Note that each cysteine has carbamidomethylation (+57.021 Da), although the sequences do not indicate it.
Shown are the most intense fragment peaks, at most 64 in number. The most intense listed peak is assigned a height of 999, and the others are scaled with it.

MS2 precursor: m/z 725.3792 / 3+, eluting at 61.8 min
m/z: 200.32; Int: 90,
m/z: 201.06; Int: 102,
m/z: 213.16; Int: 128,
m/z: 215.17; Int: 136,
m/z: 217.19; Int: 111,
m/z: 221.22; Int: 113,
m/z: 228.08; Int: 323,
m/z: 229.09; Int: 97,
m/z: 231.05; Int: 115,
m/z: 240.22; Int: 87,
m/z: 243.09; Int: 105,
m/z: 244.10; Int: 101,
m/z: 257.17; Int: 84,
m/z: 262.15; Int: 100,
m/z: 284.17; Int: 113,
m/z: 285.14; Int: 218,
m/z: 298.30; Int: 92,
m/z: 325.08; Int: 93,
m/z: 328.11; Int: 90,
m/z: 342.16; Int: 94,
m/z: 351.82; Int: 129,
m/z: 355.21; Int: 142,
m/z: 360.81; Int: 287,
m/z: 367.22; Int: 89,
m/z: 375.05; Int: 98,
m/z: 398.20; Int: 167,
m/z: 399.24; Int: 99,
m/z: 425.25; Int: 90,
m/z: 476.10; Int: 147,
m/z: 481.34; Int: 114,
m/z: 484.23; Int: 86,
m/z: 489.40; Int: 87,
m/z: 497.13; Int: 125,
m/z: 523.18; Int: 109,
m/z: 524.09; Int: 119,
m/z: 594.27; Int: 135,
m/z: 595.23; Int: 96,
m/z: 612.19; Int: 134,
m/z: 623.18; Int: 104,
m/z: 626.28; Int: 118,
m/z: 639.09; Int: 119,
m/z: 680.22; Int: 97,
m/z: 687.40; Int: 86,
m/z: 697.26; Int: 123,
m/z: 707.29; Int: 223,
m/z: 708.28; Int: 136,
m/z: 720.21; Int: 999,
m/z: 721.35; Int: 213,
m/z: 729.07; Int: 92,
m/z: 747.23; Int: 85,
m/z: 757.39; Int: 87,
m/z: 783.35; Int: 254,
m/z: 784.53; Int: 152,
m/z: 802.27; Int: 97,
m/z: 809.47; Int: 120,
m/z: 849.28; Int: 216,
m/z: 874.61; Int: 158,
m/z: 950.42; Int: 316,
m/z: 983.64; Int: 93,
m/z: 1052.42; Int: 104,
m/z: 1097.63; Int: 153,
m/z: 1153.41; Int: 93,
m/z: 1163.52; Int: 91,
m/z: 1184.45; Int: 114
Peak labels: y2 +SR at 262.15, y3 +I at 375.05, y4 +T at 476.10, y5 +F at 623.18, y6 +P at 720.21, y6(2+) at 360.81, y7 +E at 849.28, y7(2+) at 425.25, y8 +T at 950.42, y9 +F at 1097.63, y10 +S at 1184.45, b2 +NI at 228.08, b3 +G at 285.14, b4 +L at 398.20, b5 +V at 497.13, a3 at 257.17, y6 13C at 721.35
Putative peptide: NIGLVGTFSTSFTEPFTISR (prob. 0.99)
Modifications: none; Calculated monoisotopic mass: 2173.1055 Da; Precursor error: +4.7 ppm; Intensity explained: 41%; Bond coverage: 13 of 19; From protein: N-acetyl-S-alkylcysteine sulfoxide monooxygenase (cmoJ, O34974); Organism: Bacillus subtilis; Stretches of unproven order: N1-I2, G6-T10, S19-R20

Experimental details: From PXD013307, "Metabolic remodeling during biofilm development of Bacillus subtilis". The sample under study is from Bacillus subtilis subsp. subtilis NCIB 3610 = ATCC 6051 = DSM 10. Digestion protease: trypsin. Note that fragmentation was by HCD. Fragment masses are of low resolution, good to about 0.5 m/z.